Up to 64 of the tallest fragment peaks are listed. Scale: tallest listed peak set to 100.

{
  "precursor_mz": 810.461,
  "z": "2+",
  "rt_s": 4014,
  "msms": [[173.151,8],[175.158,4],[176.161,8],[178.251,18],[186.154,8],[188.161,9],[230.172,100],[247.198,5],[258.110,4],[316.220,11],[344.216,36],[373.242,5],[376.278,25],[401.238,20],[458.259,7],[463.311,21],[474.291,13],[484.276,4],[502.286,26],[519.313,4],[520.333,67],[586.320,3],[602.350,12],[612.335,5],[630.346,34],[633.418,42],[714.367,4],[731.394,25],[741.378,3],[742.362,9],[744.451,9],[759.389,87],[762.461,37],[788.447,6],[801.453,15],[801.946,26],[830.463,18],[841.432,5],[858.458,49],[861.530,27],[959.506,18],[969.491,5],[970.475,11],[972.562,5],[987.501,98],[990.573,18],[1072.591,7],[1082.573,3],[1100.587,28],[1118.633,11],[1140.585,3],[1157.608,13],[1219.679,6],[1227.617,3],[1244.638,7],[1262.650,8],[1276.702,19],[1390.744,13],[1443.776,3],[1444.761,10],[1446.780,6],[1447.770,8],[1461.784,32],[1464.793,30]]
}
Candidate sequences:
1. (+229.16)-NGTQEVEIGSK(+229.16)	very high
Elemental formula: C63[13C]8H120N16[15N]2O24
Matched intensity: 84%
Bonds covered: 10 of 10
Source protein: Methyl-accepting chemotaxis sensory transducer with Cache sensor (Dhaf_0079, B8FY43)
Protein's organism: Desulfitobacterium hafniense
Precursor neutral mass: 1618.907 Da
Residues whose order the peaks leave open: none
Ions assigned: cleaved tag (230.172), int(QE) (258.110), a1 (316.220), b1 (344.216), a2 (373.242), y1 (376.278), b2 (401.238), y2 (463.311), a3 (474.291), b3-18 (484.276), b3 (502.286), y3 (520.333), a4 (602.350), b4-18 (612.335), b4 (630.346), y4 (633.418), a5 (731.394), b5-18 (741.378), b5-17 (742.362), y5-18 (744.451), b5 (759.389), y5 (762.461), prec-18^2 (801.453), prec-17^2 (801.946), a6 (830.463), b6-17 (841.432), b6 (858.458), y6 (861.530), a7 (959.506), b7-18 (969.491), b7-17 (970.475), y7-18 (972.562), b7 (987.501), y7 (990.573), a8 (1072.591), b8-18 (1082.573), b8 (1100.587), y8 (1118.633), b9-17 (1140.585), b9 (1157.608), y9 (1219.679), b10-17 (1227.617), b10 (1244.638), y10 (1276.702)

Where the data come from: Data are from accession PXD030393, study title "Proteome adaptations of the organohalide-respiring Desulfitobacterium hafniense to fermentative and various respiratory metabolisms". The biological source of the sample is Desulfitobacterium hafniense DCB-2. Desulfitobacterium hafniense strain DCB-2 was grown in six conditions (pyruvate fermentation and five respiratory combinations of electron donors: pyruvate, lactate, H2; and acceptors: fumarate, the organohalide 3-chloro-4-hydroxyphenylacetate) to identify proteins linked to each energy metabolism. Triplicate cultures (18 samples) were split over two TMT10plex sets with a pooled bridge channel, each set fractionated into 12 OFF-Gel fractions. Experimental condition: strain: DCB-2; material: cells; extract: OFF-Gel peptide fraction; fraction: 02. The protease here was trypsin. For these measurements the instrument was Orbitrap Fusion Lumos and fragmentation was done by HCD.